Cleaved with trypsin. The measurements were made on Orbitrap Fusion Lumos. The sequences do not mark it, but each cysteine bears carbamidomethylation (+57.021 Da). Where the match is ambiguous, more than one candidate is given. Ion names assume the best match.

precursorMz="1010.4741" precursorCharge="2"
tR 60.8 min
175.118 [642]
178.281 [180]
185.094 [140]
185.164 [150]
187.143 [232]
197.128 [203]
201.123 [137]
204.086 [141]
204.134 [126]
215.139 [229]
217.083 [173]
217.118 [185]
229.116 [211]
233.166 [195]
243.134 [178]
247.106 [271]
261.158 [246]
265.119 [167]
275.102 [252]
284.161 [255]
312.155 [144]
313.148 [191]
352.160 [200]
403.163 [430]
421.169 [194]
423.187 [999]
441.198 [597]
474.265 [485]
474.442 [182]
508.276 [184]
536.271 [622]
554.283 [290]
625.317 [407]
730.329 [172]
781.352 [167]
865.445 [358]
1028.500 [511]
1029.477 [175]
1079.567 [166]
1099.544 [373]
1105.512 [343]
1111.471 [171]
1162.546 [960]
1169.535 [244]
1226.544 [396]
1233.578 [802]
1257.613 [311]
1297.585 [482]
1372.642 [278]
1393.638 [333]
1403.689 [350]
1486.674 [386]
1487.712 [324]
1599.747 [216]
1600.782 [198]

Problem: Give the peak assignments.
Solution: y1 +R at 175.12; y4 +ALD at 474.27; y7 +YLN[+0.9840] at 865.45; y8 +Y at 1028.50; y9 +A at 1099.54; y11 +SA at 1257.61; y12 +D at 1372.64; y13 +N at 1486.67; y14 +L at 1599.75; b3 +EYQ at 421.17; b2-H2O at 275.10; b3-H2O at 403.16; a2 at 265.12

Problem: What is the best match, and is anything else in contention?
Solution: EYQLNDSAAYYLN[+0.9840]ALDR
ID confidence: firm

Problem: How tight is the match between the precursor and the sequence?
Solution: Error in ppm: +5.7 (calculated m/z 1010.4684).

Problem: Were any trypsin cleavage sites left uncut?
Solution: Zero missed sites.

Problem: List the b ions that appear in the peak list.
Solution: b3.